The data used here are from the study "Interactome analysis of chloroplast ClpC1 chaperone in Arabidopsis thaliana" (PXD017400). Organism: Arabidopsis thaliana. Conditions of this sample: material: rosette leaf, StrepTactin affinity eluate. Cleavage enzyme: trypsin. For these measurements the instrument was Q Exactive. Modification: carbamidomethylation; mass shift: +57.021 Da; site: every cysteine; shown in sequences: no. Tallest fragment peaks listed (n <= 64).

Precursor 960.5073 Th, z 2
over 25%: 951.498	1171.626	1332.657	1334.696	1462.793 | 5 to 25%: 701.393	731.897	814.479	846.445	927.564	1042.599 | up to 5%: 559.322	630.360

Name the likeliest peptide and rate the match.
1) EVTGAKYEDLLAAIEAAR (99%)

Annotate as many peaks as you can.
559.322 y5 | 630.360 y6 | 701.393 y7 | 814.479 y8 | 927.564 y9 | 1042.599 y10 | 1171.626 y11 | 1334.696 y12 | 1462.793 y13 | 731.897 y13^2+ | 846.445 y16^2+ | 951.498 parent-H2O^2+

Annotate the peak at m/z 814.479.
m/z 814.479 is due to y8, that is, the last 8 residues (LAAIEAAR), charge 1+.

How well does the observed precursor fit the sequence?
The error is 0.0 ppm, given a calculated m/z of 960.5073.